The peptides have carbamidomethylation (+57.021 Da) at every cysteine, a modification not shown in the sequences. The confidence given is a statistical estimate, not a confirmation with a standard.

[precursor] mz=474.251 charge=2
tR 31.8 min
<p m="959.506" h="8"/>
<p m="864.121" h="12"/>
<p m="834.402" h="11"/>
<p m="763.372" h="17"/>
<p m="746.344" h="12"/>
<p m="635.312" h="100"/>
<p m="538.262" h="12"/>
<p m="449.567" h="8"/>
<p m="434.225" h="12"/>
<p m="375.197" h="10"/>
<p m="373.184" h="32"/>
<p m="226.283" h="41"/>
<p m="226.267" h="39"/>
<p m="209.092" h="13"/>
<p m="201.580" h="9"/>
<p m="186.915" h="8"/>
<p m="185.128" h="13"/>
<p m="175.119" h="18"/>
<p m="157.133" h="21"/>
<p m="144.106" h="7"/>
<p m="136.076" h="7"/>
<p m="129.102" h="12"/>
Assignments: 175.12 -> y1; 375.20 -> y3; 538.26 -> y4; 635.31 -> y5; 763.37 -> y6; 834.40 -> y7; 185.13 -> b2; 746.34 -> y6-NH3; 373.18 -> y6-H2O 2+; 157.13 -> a2; 136.08 -> imm(Y)
Top hit: LAQPYAER
Estimated probability: 99%
Elemental formula: C42H66N12O13
Bonds covered: 6 of 7
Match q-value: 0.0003
Organism: Chlamydomonas reinhardtii

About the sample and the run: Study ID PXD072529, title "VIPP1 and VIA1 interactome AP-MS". Organisms in this study: Synechocystis sp. PCC 6803 and Chlamydomonas reinhardtii. The sample: extract: co-immunoprecipitation eluate, in-gel trypsin digest. The proteins underwent trypsin digestion. Fragmented using HCD.